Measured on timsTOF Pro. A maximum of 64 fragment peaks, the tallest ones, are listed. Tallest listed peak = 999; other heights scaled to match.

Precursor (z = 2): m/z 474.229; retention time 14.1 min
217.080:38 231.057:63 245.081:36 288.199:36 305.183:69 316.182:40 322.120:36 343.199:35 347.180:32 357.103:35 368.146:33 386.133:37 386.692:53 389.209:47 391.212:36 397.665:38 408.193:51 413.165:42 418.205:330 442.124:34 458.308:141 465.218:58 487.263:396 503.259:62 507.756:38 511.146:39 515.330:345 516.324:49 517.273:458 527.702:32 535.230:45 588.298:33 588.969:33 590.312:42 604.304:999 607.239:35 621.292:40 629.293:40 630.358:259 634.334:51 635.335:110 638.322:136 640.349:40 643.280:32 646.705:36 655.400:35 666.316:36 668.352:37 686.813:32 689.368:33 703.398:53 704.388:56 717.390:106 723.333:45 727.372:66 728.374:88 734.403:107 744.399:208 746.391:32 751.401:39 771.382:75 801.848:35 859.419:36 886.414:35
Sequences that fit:
#1 DDLSVEGGR, probability 0.90
Mods: none
Calculated mass: 946.4356 Da
Share of listed intensity explained: 34%
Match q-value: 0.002
Source protein: Late embryogenesis abundant protein At3g53040 (LOC101492177, A0A1S3E2A8)
Interpreted peaks:
ion	m/z
b4-H2O	413.165
y4	418.205
parent-H2O++	465.218
y5	517.273
y6	604.304
y7	717.390